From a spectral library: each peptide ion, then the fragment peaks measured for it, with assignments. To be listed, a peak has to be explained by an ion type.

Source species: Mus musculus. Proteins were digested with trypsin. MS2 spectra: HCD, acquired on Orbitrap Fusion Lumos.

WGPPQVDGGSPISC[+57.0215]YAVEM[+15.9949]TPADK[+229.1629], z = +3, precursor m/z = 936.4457
133.043 / 4 imm. C(cam)
136.076 / 24 imm. Y
167.081 / 4 internal-SP-H2O
185.092 / 4 internal-SP
201.123 / 4 internal-IS
229.118 / 4 internal-VE
230.170 / 25 cleaved tag
244.108 / 4 b2+
248.070 / 5 internal-SC[+57.0215]
280.166 / 5 internal-SPI-H2O
298.176 / 5 internal-SPI
323.172 / 10 internal-PPQ
324.101 / 5 internal-C[+57.0215]Y
330.200 / 11 y4++
376.276 / 58 y1+
380.193 / 4 internal-GPPQ
395.139 / 4 internal-C[+57.0215]YA
411.133 / 6 internal-SC[+57.0215]Y
422.240 / 12 internal-PPQV
491.303 / 23 y2+
537.267 / 13 internal-PPQVD
562.340 / 18 y3+
566.272 / 7 b5+
641.385 / 4 y4-H2O+
659.393 / 100 y4+
665.340 / 11 b6+
692.307 / 4 internal-PISC[+57.0215]YA
742.429 / 5 y5-H2O+
760.441 / 22 y5+
780.368 / 8 b7+
843.478 / 13 y6-CH4SO+
907.479 / 6 y6+
963.432 / 14 b10-H2O+
972.521 / 17 y7-CH4SO+
981.443 / 10 b10+
1018.512 / 5 y7-H2O+
1036.520 / 9 y7+
1071.592 / 7 y8-CH4SO+
1135.587 / 5 y8+
1142.623 / 4 y9-CH4SO+
1191.586 / 6 b12+
1260.609 / 5 b13-H2O+
Estimated confidence: 99%

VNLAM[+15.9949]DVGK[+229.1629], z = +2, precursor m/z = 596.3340
185.128 / 3 internal-LA
186.124 / 5 a2+
197.092 / 12 b2-NH3+
200.139 / 6 internal-NL-CO
214.119 / 75 b2+
219.080 / 5 internal-AM[+15.9949]
228.134 / 9 internal-NL
230.170 / 22 cleaved tag
263.070 / 9 internal-M[+15.9949]D
299.171 / 6 internal-NLA
327.203 / 20 b3+
334.107 / 9 internal-AM[+15.9949]D
362.138 / 4 internal-M[+15.9949]DV
376.276 / 26 y1+
398.240 / 4 b4+
433.297 / 100 y2+
447.191 / 4 internal-LAM[+15.9949]D
532.366 / 56 y3+
587.819 / 4 precursor-NH3++
647.392 / 60 y4+
730.429 / 56 y5-CH4SO+
794.427 / 16 y5+
801.466 / 47 y6-CH4SO+
865.460 / 13 y6+
914.549 / 8 y7-CH4SO+
Estimated confidence: 99%

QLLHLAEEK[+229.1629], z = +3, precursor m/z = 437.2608
173.092 / 3 internal-AE-CO
201.087 / 2 internal-AE
214.155 / 6 a2+
223.155 / 24 internal-LH-CO
224.139 / 24 b2-H2O+
230.170 / 39 cleaved tag
237.645 / 12 b4-H2O++
242.150 / 3 b2+
244.158 / 5 y2-H2O++
251.150 / 28 internal-LH
294.187 / 3 b5-H2O++
322.187 / 2 internal-HLA
337.224 / 23 b3-H2O+
355.234 / 2 b3+
359.250 / 3 y1-NH3+
364.235 / 14 internal-LLH
376.276 / 100 y1+
474.283 / 28 b4-H2O+
475.266 / 69 b4-NH3+
487.308 / 36 y2-H2O+
492.293 / 3 b4+
505.318 / 45 y2+
587.366 / 2 b5-H2O+
588.350 / 20 b5-NH3+
616.350 / 16 y3-H2O+
634.361 / 28 y3+
659.387 / 9 b6-NH3+
687.387 / 5 y4-H2O+
705.398 / 33 y4+
800.471 / 2 y5-H2O+
818.481 / 12 y5+
Estimated confidence: 99%